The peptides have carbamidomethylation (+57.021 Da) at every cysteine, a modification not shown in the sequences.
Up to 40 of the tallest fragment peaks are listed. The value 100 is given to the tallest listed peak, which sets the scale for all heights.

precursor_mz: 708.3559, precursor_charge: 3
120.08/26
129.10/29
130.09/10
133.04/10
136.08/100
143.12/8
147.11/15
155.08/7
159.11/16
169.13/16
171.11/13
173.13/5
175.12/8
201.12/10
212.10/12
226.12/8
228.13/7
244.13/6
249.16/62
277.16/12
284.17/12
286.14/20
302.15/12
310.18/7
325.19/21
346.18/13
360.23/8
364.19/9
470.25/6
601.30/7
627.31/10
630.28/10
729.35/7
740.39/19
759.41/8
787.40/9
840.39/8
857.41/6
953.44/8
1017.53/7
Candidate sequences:
#1 ATDKPNLICGPVQVCWHK, probable
Modified residues: only the fixed ones; Explained intensity: 25%; Bond coverage: 8 of 17; Source protein: Glutamate decarboxylase (gadB, B4EWN7); Observed mass: 2122.046 Da; Stretches of unproven order: A1-N6, I8-V12
Fragment matches:
y1-H2O: 129.10
y1-NH3: 130.09
imm(C(cam)): 133.04
y1: 147.11
b2-H2O: 155.08
y2: 284.17
y3: 470.25
b6: 627.31
y4: 630.28
y5: 729.35
b7: 740.39
y6-NH3: 840.39
y6: 857.41

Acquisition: Organisms in this study: Candida albicans and Proteus mirabilis HI4320. The protein sample was treated with trypsin for digestion. The instrument used was Q Exactive HF.